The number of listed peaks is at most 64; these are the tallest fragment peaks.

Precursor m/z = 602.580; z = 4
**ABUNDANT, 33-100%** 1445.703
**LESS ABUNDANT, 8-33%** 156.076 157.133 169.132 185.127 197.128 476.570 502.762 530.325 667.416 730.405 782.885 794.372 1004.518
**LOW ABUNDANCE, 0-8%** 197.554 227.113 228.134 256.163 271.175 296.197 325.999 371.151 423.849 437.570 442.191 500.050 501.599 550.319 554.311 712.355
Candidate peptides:
#1 AIAIAAGVPVVPGTDAPITSLHEAH: probable, 90%
Mods: none | Theoretical neutral mass: 2406.2907 Da | Cleavages seen: 8 of 24 | From protein: Pyruvate carboxylase, mitochondrial (PC, P11498) | Position in protein: 157-181 | Protein's organism: Homo sapiens | Termini: one end was not made by the enzyme | Residues whose order the peaks leave open: A1-I2, I4-V8, P9-V11, P12-A16, P17-I18, T19-E23
Fragment matches:
m/z 156.076: y1
m/z 157.133: a2
m/z 169.132: internal VP-CO
m/z 185.127: b2
m/z 197.128: internal VP
m/z 227.113: y2
m/z 228.134: internal AGV
m/z 256.163: b3
m/z 296.197: internal VPV
m/z 442.191: internal PGTDA
m/z 502.762: y9 2+
m/z 667.416: b8
m/z 794.372: y7
m/z 1004.518: y9
m/z 1445.703: y14

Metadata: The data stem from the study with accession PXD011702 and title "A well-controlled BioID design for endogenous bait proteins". The sample is from Homo sapiens. Experimental condition: strain: HCT116; material: cells; treatment: doxorubicin and biotin; dose: doxorubicin 1 µM; biotin 50 µM; time: 24 h; medium: McCoy's 5A with dialyzed FBS; extract: streptavidin enrichment of biotinylated proteins. The protein sample was treated with trypsin for digestion. Measurements were performed with Q Exactive as the instrument. Fragments with a clear isotope pattern were recalculated as singly charged ions.